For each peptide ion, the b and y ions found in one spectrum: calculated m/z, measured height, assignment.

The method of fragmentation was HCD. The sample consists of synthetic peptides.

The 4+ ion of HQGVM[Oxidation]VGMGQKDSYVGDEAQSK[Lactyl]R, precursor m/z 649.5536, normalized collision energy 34
  175.12 <27%> "y1"
  211.61 <2%> "b4²⁺"
  231.64 <1%> "y3²⁺"
  266.12 <26%> "b2"
  285.13 <19%> "b5²⁺"
  295.67 <5%> "y4²⁺"
  323.15 <3%> "b3"
  331.19 <5%> "y5²⁺"
  334.66 <5%> "b6²⁺"
  363.17 <11%> "b7²⁺"
  375.24 <17%> "y2"
  395.71 <1%> "y6²⁺"
  422.21 <29%> "b4"
  428.69 <2%> "b8²⁺"
  462.27 <90%> "y3"
  476.22 <3%> "y12³⁺"
  481.73 <2%> "y8²⁺"
  531.26 <2%> "y9²⁺"
  569.25 <32%> "b5"
  585.28 <3%> "b11²⁺"
  590.33 <100%> "y4"
  642.79 <13%> "b12²⁺"
  643.30 <9%> "y17³⁺"
  661.36 <81%> "y5"
  668.32 <22%> "b6"
  686.31 <28%> "b13²⁺"
  725.33 <22%> "y19³⁺"
  725.34 <22%> "b7"
  767.84 <26%> "b14²⁺"
  790.41 <29%> "y6"
  817.38 <7%> "b15²⁺"
  845.89 <4%> "b16²⁺"
  856.38 <19%> "b8"
  870.41 <2%> "y15²⁺"
  903.40 <23%> "b17²⁺"
  905.43 <16%> "y7"
  913.40 <5%> "b9"
  935.93 <3%> "y16²⁺"
  962.45 <61%> "y8"
  964.44 <10%> "y17²⁺"
  967.92 <4%> "b18²⁺"
  1041.46 <24%> "b10"
  1061.52 <6%> "y9"
  1169.56 <2%> "b11"
  1224.59 <2%> "y10"
  1311.62 <2%> "y11"
  1426.64 <2%> "y12"

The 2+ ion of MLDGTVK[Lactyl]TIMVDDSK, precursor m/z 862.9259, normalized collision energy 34
  147.11 <54%> "y1"
  234.14 <63%> "y2"
  245.13 <31%> "b2"
  349.17 <25%> "y3"
  360.16 <30%> "b3"
  464.20 <64%> "y4"
  563.27 <38%> "y5"
  694.31 <59%> "y6"
  807.39 <20%> "y7"
  908.44 <100%> "y8"
  1108.56 <89%> "y9"
  1207.62 <21%> "y10"
  1480.72 <24%> "y13"

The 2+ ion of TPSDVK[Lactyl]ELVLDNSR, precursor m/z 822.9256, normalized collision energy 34
  175.12 <11%> "y1"
  199.11 <27%> "b2"
  262.15 <6%> "y2"
  286.14 <8%> "b3"
  376.19 <50%> "y3"
  401.17 <51%> "b4"
  491.22 <26%> "y4"
  500.24 <19%> "b5"
  573.31 <2%> "y9²⁺"
  604.30 <51%> "y5"
  700.35 <7%> "b6"
  703.37 <50%> "y6"
  772.40 <9%> "y13²⁺"
  816.46 <57%> "y7"
  829.39 <9%> "b7"
  942.48 <3%> "b8"
  945.50 <86%> "y8"
  1041.55 <2%> "b9"
  1145.62 <100%> "y9"
  1244.68 <28%> "y10"
  1359.71 <26%> "y11"
  1446.74 <39%> "y12"
  1543.80 <3%> "y13"

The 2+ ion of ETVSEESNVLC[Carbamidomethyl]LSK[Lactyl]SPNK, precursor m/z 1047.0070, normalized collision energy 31
  147.11 <15%> "y1"
  231.10 <33%> "b2"
  261.16 <18%> "y2"
  330.17 <11%> "b3"
  358.21 <100%> "y3"
  417.20 <21%> "b4"
  445.24 <91%> "y4"
  546.24 <9%> "b5"
  645.36 <42%> "y5"
  675.28 <15%> "b6"
  732.39 <94%> "y6"
  762.32 <4%> "b7"
  824.89 <2%> "b14²⁺"
  845.47 <38%> "y7"
  876.36 <11%> "b8"
  916.93 <1%> "b16²⁺"
  931.96 <1%> "y16²⁺"
  975.43 <27%> "b9"
  1005.50 <5%> "y8"
  1088.51 <7%> "b10"
  1547.77 <1%> "y13"
  1735.81 <9%> "b15"

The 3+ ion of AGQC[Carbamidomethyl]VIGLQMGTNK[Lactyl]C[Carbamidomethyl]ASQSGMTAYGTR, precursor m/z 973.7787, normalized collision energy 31
  129.07 <18%> "b2"
  175.12 <38%> "y1"
  257.12 <32%> "b3"
  276.17 <16%> "y2"
  333.19 <76%> "y3"
  496.25 <61%> "y4"
  536.25 <7%> "y10²⁺"
  567.29 <26%> "y5"
  615.28 <1%> "y12²⁺"
  668.34 <65%> "y6"
  686.33 <33%> "b7"
  765.87 <3%> "b14²⁺"
  799.38 <18%> "y7"
  799.41 <2%> "b8"
  856.40 <92%> "y8"
  902.90 <3%> "y16²⁺"
  927.47 <1%> "b9"
  943.43 <100%> "y9"
  988.95 <1%> "b18²⁺"
  1071.49 <42%> "y10"
  1115.53 <7%> "b11"
  1117.50 <1%> "y20²⁺"
  1158.52 <78%> "y11"
  1229.56 <50%> "y12"
  1322.58 <1%> "b25²⁺"
  1330.62 <1%> "b13"
  1530.74 <4%> "b14"

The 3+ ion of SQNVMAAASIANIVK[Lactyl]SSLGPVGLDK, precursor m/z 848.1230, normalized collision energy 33
  147.11 <36%> "y1"
  216.10 <45%> "b2"
  262.14 <24%> "y2"
  330.14 <23%> "b3"
  429.21 <24%> "b4"
  432.25 <47%> "y4"
  628.37 <58%> "y6"
  685.39 <100%> "y7"
  798.47 <18%> "y8"
  885.50 <47%> "y9"
  972.54 <68%> "y10"
  1158.56 <18%> "b12"
  1172.65 <33%> "y11"
  1271.72 <45%> "y12"

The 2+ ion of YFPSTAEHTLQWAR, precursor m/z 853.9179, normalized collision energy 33
  175.12 <8%> "y1"
  246.16 <5%> "y2"
  311.14 <10%> "b2"
  408.19 <1%> "b3"
  432.24 <8%> "y3"
  456.25 <6%> "y7²⁺"
  495.22 <1%> "b4"
  520.77 <2%> "y8²⁺"
  556.29 <5%> "y9²⁺"
  560.29 <10%> "y4"
  606.81 <14%> "y10²⁺"
  650.33 <14%> "y11²⁺"
  673.38 <14%> "y5"
  698.85 <100%> "y12²⁺"
  772.39 <11%> "y13²⁺"
  774.43 <29%> "y6"
  911.48 <43%> "y7"
  933.41 <1%> "b8"
  1034.46 <1%> "b9"
  1040.53 <27%> "y8"
  1111.56 <24%> "y9"
  1147.54 <1%> "b10"
  1212.61 <16%> "y10"
  1275.60 <1%> "b11"
  1299.64 <20%> "y11"
  1396.70 <62%> "y12"
  1543.77 <1%> "y13"

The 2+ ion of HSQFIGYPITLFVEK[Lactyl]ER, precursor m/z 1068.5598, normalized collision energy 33
  175.12 <23%> "y1"
  225.10 <43%> "b2"
  304.16 <3%> "y2"
  353.16 <21%> "b3"
  500.23 <29%> "b4"
  504.28 <13%> "y3"
  613.31 <12%> "b5"
  633.32 <5%> "y4"
  670.33 <6%> "b6"
  732.39 <4%> "y5"
  833.39 <12%> "b7"
  879.46 <10%> "y6"
  992.54 <5%> "y7"
  1093.59 <10%> "y8"
  1257.66 <4%> "b11"
  1303.73 <100%> "y10"
  1466.79 <13%> "y11"
  1523.81 <59%> "y12"
  1636.89 <20%> "y13"
  1783.96 <12%> "y14"
  1912.02 <10%> "y15"
  1999.05 <5%> "y16"

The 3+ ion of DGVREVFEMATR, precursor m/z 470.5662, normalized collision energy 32
  173.06 <4%> "b2"
  174.11 <3%> "y3²⁺"
  175.12 <25%> "y1"
  239.63 <6%> "y4²⁺"
  276.17 <19%> "y2"
  279.14 <2%> "b5²⁺"
  304.15 <2%> "y5²⁺"
  328.67 <7%> "b6²⁺"
  347.20 <69%> "y3"
  377.68 <1%> "y6²⁺"
  402.21 <3%> "b7²⁺"
  427.22 <2%> "y7²⁺"
  428.23 <7%> "b4"
  466.73 <1%> "b8²⁺"
  478.24 <100%> "y4"
  557.27 <27%> "b5"
  567.77 <1%> "b10²⁺"
  569.79 <7%> "y9²⁺"
  607.29 <65%> "y5"
  618.29 <1%> "b11²⁺"
  619.32 <7%> "y10²⁺"
  647.83 <3%> "y11²⁺"
  656.34 <65%> "b6"
  754.36 <20%> "y6"
  803.40 <29%> "b7"
  853.42 <1%> "y7"
  932.45 <24%> "b8"
  1063.49 <1%> "b9"

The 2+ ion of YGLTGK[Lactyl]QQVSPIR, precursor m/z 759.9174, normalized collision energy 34
  175.12 <28%> "y1"
  221.09 <29%> "b2"
  288.20 <5%> "y2"
  334.18 <14%> "b3"
  385.26 <40%> "y3"
  435.22 <9%> "b4"
  472.29 <69%> "y4"
  492.25 <2%> "b5"
  514.30 <2%> "y8²⁺"
  571.36 <28%> "y5"
  593.33 <3%> "y10²⁺"
  692.36 <4%> "b6"
  699.41 <43%> "y6"
  820.42 <2%> "b7"
  827.47 <65%> "y7"
  948.48 <2%> "b8"
  1027.59 <23%> "y8"
  1047.55 <2%> "b9"
  1084.61 <100%> "y9"
  1185.66 <73%> "y10"
  1298.74 <5%> "y11"
  1355.76 <8%> "y12"

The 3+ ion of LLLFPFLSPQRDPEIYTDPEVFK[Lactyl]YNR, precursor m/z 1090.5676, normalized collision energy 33
  175.12 <4%> "y1"
  227.18 <75%> "b2"
  289.16 <3%> "y2"
  340.26 <29%> "b3"
  452.23 <4%> "y3"
  487.33 <3%> "b4"
  562.79 <6%> "y8²⁺"
  584.38 <1%> "b5"
  652.34 <5%> "y4"
  799.41 <10%> "y5"
  898.48 <11%> "y6"
  1027.52 <5%> "y7"
  1124.57 <100%> "y8"
  1170.07 <9%> "y18²⁺"
  1213.58 <10%> "y19²⁺"
  1239.60 <9%> "y9"
  1270.13 <5%> "y20²⁺"
  1340.65 <7%> "y10"
  1343.66 <3%> "y21²⁺"
  1392.19 <40%> "y22²⁺"
  1465.72 <5%> "y23²⁺"
  1503.71 <5%> "y11"
  1522.26 <3%> "y24²⁺"
  1616.80 <2%> "y12"
  1653.90 <2%> "b14"
  1842.89 <7%> "y14"
  1957.92 <2%> "y15"